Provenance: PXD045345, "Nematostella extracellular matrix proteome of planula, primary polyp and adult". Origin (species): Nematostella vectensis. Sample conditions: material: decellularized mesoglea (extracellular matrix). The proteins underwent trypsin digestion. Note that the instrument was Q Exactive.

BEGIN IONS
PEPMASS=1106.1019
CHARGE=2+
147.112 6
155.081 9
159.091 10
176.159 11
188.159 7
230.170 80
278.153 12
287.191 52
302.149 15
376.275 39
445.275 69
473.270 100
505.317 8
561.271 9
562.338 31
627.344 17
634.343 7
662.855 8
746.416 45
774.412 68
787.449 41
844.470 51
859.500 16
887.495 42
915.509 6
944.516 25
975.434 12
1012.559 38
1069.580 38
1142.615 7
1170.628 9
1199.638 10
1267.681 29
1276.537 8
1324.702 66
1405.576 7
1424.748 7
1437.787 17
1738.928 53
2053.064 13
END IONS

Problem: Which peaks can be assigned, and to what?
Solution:
m/z 376.275: y1+ +K[+229.1629]
m/z 505.317: y2+ +E
m/z 562.338: y3+ +G
m/z 787.449: y5+ +PQ
m/z 844.470: y6+ +G
m/z 915.509: y7+ +A
m/z 1012.559: y8+ +P
m/z 1069.580: y9+ +G
m/z 1170.628: y10+ +T
m/z 1267.681: y11+ +P
m/z 634.343: y11++
m/z 1324.702: y12+ +G
m/z 662.855: y12++
m/z 1437.787: y13+ +I
m/z 1738.928: y16+ +PGF
m/z 287.191: b1+ +[+229.1629]-G
m/z 473.270: b2+ +W
m/z 627.344: b4+ +PG
m/z 774.412: b5+ +F
m/z 887.495: b6+ +I
m/z 944.516: b7+ +G
m/z 1142.615: b9+ +PT
m/z 1199.638: b10+ +G
m/z 1424.748: b13+ +PAG
m/z 445.275: a2+
m/z 746.416: a5+
m/z 859.500: a6+
m/z 155.081: internal PG
m/z 302.149: internal PGF
m/z 159.091: immonium W
m/z 230.170: cleaved tag

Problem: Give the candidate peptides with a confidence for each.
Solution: [+229.1629]-GWPGFIGPTGPAGPQGEK[+229.1629] (confidence 99%)

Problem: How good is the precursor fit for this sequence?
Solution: The m/z should be 1106.1018 in theory, so the error is +0.1 ppm.

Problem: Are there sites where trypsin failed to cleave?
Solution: The peptide contains none.

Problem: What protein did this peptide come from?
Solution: Uncharacterized protein (NEMVEDRAFT_v1g205488, A7S1U6), residues 618 to 635 (shared; other genes: 1).

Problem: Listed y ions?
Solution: y1, y2, y3, y5, y6, y7, y8, y9, y10, y11, y12, y13 and y16.